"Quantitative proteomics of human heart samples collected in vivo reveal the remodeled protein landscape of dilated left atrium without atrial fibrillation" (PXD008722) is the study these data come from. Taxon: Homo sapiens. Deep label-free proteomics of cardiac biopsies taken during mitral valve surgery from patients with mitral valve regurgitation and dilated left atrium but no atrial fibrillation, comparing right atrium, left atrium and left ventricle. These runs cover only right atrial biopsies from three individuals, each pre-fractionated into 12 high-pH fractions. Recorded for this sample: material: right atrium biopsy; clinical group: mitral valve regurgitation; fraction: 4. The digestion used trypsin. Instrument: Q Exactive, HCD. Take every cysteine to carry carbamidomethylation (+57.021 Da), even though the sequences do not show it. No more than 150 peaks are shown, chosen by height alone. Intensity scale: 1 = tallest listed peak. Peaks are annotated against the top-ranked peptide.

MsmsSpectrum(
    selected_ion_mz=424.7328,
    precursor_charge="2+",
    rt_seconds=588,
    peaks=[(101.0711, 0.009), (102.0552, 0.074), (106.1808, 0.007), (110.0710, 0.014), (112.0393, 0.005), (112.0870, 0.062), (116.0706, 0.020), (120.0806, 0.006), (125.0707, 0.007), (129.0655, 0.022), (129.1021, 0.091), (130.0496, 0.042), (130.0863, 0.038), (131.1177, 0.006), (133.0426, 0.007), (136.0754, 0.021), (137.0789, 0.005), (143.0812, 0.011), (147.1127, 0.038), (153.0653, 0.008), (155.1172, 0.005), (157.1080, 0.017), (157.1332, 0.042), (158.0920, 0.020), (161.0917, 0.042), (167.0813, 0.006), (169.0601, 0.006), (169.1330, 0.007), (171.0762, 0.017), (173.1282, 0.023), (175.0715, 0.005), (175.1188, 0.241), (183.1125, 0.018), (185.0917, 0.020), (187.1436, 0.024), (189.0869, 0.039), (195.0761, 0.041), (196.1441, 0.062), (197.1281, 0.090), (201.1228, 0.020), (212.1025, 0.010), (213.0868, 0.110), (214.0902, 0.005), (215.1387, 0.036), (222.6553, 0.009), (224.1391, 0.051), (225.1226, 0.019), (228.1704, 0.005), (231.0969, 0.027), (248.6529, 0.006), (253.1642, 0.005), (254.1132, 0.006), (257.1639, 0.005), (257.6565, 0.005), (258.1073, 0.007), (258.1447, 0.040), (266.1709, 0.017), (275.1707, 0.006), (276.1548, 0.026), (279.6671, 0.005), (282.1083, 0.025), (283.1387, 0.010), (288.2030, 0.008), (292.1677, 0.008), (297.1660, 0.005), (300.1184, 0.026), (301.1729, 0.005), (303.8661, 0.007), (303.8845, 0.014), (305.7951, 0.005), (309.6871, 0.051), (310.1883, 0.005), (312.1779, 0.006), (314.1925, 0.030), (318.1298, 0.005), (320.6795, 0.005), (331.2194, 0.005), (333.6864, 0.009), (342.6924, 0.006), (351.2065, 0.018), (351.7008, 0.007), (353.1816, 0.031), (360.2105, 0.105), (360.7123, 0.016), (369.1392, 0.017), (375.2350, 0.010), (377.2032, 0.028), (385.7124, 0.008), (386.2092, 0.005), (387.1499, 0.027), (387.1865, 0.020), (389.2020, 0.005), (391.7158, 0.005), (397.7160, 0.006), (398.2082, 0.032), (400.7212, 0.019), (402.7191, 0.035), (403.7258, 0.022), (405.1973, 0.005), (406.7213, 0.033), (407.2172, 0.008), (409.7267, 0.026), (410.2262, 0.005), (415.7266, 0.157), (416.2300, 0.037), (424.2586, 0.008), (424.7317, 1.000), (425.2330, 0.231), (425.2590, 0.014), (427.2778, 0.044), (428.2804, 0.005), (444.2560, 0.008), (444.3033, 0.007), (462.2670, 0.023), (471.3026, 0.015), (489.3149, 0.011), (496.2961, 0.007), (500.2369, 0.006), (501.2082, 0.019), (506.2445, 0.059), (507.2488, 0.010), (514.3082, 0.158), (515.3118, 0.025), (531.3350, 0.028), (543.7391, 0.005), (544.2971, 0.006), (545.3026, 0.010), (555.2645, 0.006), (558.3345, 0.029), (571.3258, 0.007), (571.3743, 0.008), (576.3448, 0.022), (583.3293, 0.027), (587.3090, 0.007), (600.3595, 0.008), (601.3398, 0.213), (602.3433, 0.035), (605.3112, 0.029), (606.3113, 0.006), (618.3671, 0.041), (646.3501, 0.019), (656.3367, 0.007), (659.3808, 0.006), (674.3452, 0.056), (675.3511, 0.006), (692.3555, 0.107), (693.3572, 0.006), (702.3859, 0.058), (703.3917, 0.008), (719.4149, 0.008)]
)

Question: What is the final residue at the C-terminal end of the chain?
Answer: It is arginine (R).

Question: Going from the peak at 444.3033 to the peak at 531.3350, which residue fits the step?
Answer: Taking the difference yields 87.0317, in agreement with serine (S), residue mass 87.0320.

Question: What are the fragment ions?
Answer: 175.1188 [y1 +R]; 331.2194 [y2 +R]; 444.3033 [y3 +L]; 531.3350 [y4 +S]; 266.1709 [y4++]; 618.3671 [y5 +S]; 309.6871 [y5++]; 719.4149 [y6 +T]; 360.2105 [y6++]; 130.0496 [b1 +[+42.0106]-S]; 231.0969 [b2 +T]; 318.1298 [b3 +S]; 674.3452 [b6 +SLR]; 157.1080 [y1-H2O]; 158.0920 [y1-NH3]; 314.1925 [y2-NH3]; 427.2778 [y3-NH3]; 514.3082 [y4-NH3]; 257.1639 [y4-H2O++]; 257.6565 [y4-NH3++]; 600.3595 [y5-H2O]; 601.3398 [y5-NH3]; 301.1729 [y5-NH3++]; 702.3859 [y6-NH3]; 351.2065 [y6-H2O++]; 351.7008 [y6-NH3++]; 213.0868 [b2-H2O]; 300.1184 [b3-H2O]; 387.1499 [b4-H2O]; 500.2369 [b5-H2O]; 656.3367 [b6-H2O]; 102.0552 [a1]; 646.3501 [a6]; 415.7266 [precursor-H2O++]; 424.7317 [precursor++]; 161.0917 [internal TS-CO]; 171.0762 [internal TS-H2O]; 173.1282 [internal SL-CO]; 175.0715 [internal SS]; 183.1125 [internal SL-H2O]; 189.0869 [internal TS]; 201.1228 [internal SL]; 389.2020 [internal TSSL]; 444.2560 [internal SSLR]; 112.0870 [imm. R-NH3]; 214.0902 [b2-H2O M+1]; 310.1883 [y5++ M+1]; 360.7123 [y6++ M+1]; 416.2300 [precursor-H2O++ M+1]; 425.2330 [precursor++ M+1]; 428.2804 [y3-NH3 M+1]; 515.3118 [y4-NH3 M+1]; 602.3433 [y5-NH3 M+1]; 675.3511 [b6 M+1]; 703.3917 [y6-NH3 M+1]

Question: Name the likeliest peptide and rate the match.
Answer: [+42.0106]-STSSLRR, probability 99%

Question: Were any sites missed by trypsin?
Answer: n = 1; after R6.

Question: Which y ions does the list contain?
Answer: y1, y2, y3, y4, y5 and y6.